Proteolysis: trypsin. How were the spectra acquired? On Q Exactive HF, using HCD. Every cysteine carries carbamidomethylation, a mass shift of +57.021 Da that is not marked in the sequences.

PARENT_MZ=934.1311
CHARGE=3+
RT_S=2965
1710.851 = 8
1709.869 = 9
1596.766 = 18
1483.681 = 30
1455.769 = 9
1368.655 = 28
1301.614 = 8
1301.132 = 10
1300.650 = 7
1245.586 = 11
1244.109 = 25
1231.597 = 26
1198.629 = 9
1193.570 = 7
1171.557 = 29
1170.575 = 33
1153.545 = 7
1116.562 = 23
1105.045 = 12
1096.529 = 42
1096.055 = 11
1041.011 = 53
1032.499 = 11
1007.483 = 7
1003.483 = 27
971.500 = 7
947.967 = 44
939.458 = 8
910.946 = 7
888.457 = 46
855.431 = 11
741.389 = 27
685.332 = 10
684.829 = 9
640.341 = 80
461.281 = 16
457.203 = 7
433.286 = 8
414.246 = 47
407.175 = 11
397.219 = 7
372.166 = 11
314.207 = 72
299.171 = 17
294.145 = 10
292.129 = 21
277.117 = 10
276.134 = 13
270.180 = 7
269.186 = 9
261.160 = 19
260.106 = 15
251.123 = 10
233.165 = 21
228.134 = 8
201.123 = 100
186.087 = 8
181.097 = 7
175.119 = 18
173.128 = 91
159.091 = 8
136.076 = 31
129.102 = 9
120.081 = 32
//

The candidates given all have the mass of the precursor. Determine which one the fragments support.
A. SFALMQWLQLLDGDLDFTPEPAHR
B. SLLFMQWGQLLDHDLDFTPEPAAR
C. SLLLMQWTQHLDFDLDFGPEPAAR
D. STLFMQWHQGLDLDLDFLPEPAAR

The answer is B. The b and y ions that match come to 1 for A, 19 for B, 7 for C and 3 for D.

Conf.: almost certain, 99%
Annotation:
175.12 → y1
414.25 → y4
640.34 → y6
741.39 → y7
888.46 → y8
1003.48 → y9
1116.56 → y10
1231.60 → y11
1368.66 → y12
684.83 → y12(2+)
1483.68 → y13
1596.77 → y14
855.43 → y15(2+)
947.97 → y17(2+)
1041.01 → y18(2+)
1105.05 → y19(2+)
201.12 → b2
314.21 → b3
461.28 → b4
397.22 → y4-NH3
910.95 → y16-NH3(2+)
939.46 → y17-NH3(2+)
1032.50 → y18-NH3(2+)
1096.53 → y19-NH3(2+)
173.13 → a2
186.09 → internal GQ
233.17 → internal LF-CO
260.11 → internal MQ
261.16 → internal LF
299.17 → internal GQL
372.17 → internal QWG
407.18 → internal FMQ
120.08 → imm. F
159.09 → imm. W
685.33 → y12(2+)+i